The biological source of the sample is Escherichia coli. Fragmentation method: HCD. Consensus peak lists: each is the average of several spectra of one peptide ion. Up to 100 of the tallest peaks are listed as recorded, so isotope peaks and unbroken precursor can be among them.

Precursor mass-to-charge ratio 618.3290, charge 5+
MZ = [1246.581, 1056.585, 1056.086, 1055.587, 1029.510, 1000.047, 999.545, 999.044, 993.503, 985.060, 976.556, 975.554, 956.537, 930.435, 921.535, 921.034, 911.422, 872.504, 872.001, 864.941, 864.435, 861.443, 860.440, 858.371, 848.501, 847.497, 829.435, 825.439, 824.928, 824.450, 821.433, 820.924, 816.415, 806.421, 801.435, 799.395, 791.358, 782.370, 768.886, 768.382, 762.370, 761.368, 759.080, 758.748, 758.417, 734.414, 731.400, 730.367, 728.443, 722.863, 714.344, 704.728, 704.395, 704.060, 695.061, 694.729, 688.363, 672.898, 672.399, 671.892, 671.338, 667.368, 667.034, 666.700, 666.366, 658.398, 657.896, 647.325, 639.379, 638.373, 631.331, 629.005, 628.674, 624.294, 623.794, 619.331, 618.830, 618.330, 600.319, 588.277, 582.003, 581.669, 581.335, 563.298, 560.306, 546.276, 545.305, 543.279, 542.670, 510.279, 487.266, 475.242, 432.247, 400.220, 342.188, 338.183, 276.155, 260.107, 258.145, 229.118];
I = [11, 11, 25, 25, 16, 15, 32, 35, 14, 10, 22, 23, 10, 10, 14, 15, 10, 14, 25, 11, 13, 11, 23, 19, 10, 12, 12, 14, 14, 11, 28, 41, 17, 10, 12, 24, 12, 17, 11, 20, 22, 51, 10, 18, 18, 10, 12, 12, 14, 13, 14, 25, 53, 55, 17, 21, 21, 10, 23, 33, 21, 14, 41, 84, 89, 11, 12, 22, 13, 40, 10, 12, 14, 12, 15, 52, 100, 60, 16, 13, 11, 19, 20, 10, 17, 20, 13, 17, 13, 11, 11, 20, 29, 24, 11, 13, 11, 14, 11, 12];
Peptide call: GQRPAKPLLLMHITQ(deam)GVAGEEVNTAHYR, probability 99%
Molecular formula: C135H219N41O40S; Bonds covered: 13 of 27; From protein: Iron-sulfur cluster assembly protein SufD (sufD, P77689); Order not fixed by the main ion series: G1-R3, P4-A5, P7-H12, T14-V17, G19-E21, Y27-R28
Annotation: y2 (338.183) | b3 (342.188) | y3 (475.242) | b5 (510.279) | y4 (546.276) | y10++ (588.277) | p^5 (618.330) | y11++ (623.794) | y11++ isotope (624.294) | b6 (638.373) | b6 isotope (639.379) | y5 (647.325) | b12++ (671.892) | b12++ isotope (672.399) | b12++ 2nd isotope (672.898) | b13++ (728.443) | y6 (761.368) | y6 isotope (762.370) | y7 (860.440) | y7 isotope (861.443) | y11 (1246.581)